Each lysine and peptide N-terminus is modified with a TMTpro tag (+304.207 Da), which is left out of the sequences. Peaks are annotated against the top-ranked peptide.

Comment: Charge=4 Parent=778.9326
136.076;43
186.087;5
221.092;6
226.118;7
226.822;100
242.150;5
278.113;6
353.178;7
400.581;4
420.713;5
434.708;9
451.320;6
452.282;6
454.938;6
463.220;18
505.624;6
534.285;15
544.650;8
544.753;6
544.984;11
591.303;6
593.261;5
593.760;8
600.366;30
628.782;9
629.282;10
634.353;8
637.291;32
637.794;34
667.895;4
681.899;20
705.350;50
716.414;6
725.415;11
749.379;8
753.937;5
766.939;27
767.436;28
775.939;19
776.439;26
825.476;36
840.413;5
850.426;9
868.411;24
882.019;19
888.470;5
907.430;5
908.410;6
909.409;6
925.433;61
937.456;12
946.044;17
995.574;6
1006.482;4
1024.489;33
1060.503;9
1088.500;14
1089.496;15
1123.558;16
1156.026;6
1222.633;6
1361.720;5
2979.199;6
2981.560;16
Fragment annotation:
634.353  y6
749.379  y7
850.426  y8
937.456  y9
1024.489  y10
1123.558  y11
1222.633  y12
452.282  b1
600.366  b5++
681.899  b6++
725.415  b7++
775.939  b8++
825.476  b9++
882.019  b10++
946.044  b11++
995.574  b12++
1006.482  y10-H2O
716.414  b7-H2O++
766.939  b8-H2O++
136.076  immonium Y
767.436  b8-H2O++ isotope
776.439  b8++ isotope
Proposed peptide: FISDKYSTVLQVVSSTDTSVTAR [99%]
Modified residues: only the fixed ones; Chemical formula: C125[13C]14H228N30[15N]4O45; Theoretical neutral mass: 3111.6949 Da; Matched intensity: 40%; Cleavages seen: 14 of 22; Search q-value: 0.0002; Precursor neutral mass: 3111.701 Da

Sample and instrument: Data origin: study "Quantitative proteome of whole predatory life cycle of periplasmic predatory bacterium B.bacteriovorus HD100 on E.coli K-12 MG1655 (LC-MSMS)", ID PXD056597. Taxon: Bdellovibrio bacteriovorus HD100. Sample details: strain: HD100 and K-12 MG1655; material: cell pellet; genotype: wild type; medium: Ca/HEPES buffer. The enzyme used for digestion was trypsin. Data acquired on Orbitrap Fusion Lumos.